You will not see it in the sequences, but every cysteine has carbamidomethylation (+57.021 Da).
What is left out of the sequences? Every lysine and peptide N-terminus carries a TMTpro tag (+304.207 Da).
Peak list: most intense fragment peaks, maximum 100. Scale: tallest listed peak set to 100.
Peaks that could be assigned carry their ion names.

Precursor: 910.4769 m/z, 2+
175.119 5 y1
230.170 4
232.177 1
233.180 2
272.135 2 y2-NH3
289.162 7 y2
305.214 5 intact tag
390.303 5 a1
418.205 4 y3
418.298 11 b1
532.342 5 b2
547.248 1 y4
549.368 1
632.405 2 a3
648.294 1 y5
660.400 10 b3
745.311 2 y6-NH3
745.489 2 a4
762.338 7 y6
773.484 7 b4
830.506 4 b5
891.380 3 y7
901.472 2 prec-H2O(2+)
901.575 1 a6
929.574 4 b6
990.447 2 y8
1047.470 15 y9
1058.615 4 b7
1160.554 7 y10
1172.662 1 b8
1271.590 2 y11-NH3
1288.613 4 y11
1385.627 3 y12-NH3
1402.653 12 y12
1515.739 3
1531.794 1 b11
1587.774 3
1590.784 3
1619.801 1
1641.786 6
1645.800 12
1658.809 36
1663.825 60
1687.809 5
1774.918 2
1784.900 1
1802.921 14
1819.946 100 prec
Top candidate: LNQIGVENTEENR
How sure: 99%
Backbone bonds with an ion: 12 of 12
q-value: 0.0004
Protein match: Fructose-bisphosphate aldolase (ALDOC, A0A9F2RCU9)
Precursor neutral mass: 1818.939 Da

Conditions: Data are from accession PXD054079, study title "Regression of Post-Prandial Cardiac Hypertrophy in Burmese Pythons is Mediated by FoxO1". Sample organism: Python bivittatus. Sample details: material: heart ventricle tissue; mixed: pooled feeding timepoints (TMT multiplex). Digestion: trypsin. Measurements were performed with Q Exactive HF-X as the instrument. The peak lists were processed by MaxQuant, which moves fragments of known charge to their 1+ m/z.